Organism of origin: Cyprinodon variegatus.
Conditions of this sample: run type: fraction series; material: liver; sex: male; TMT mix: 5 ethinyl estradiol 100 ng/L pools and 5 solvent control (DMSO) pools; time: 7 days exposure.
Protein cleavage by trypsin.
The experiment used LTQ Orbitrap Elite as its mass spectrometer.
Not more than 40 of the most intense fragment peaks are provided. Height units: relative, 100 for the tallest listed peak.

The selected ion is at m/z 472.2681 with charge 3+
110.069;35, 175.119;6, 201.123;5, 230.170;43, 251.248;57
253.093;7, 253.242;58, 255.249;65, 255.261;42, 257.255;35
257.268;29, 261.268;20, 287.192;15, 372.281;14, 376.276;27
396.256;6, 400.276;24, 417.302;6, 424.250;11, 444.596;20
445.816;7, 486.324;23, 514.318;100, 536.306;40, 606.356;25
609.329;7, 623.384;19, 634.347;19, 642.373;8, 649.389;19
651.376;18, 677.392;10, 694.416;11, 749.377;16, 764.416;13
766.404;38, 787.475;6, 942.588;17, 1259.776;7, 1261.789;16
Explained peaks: 376.28: y1 +K(+229.16) | 536.31: y2 +C(+57.02) | 649.39: y3 +L | 764.42: y4 +D | 287.19: b1 +(+229.16)-G | 400.28: b2 +L | 514.32: b3 +N | 651.38: b4 +H | 766.40: b5 +D | 634.35: b4-NH3 | 749.38: b5-NH3 | 372.28: a2 | 486.32: a3 | 623.38: a4 | 253.09: HD internal | 230.17: cleaved tag
First choice: (+229.16)-GLNHDLC(+57.02)K(+229.16) [99%]
Precursor mass error: +1.5 ppm; Residues whose order the peaks leave open: none